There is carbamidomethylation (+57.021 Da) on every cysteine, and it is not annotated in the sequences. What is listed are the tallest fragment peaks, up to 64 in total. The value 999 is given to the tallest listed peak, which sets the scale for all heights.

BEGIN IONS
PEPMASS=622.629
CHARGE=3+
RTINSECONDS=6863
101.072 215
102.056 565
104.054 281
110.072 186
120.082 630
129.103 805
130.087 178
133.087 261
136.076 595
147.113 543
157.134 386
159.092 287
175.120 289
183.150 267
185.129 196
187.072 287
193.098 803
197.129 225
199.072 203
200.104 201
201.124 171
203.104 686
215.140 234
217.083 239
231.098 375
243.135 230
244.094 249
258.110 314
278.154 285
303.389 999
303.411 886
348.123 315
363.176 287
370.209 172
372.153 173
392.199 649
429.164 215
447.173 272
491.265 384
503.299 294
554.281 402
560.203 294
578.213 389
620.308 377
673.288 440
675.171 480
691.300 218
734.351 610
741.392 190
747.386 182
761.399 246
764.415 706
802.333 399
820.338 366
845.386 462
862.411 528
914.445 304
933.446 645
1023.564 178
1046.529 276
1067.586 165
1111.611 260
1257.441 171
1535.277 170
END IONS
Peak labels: 147.113 (y1); 278.154 (y2); 392.199 (y3); 491.265 (y4); 620.308 (y5); 734.351 (y6); 862.411 (y7); 933.446 (y8); 1046.529 (y9); 231.098 (b2); 447.173 (b4); 578.213 (b5); 691.300 (b6); 820.338 (b7); 129.103 (y1-H2O); 130.087 (y1-NH3); 845.386 (y7-NH3); 429.164 (b4-H2O); 560.203 (b5-H2O); 673.288 (b6-H2O); 802.333 (b7-H2O); 203.104 (a2); 348.123 (internal SEM); 372.153 (internal QNE); 101.072 (imm(Q)); 102.056 (imm(E)); 104.054 (imm(M))
Candidate: TESEMIELAQNEVNMK, confident
Chemical formula: C76H128N20O30S2 | Monoisotopic mass: 1864.8547 Da | Intensity explained: 47% | Cleavages seen: 13 of 15 | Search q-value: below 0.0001 | Protein match: V-type proton ATPase subunit a (Vha100-2, Q9VE75)

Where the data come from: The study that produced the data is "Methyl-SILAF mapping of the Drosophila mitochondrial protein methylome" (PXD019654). The biological material was derived from Drosophila melanogaster. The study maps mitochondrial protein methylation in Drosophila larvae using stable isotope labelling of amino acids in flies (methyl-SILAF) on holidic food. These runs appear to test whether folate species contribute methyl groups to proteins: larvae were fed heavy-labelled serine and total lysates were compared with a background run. Cleaved with trypsin. Fragmentation by HCD.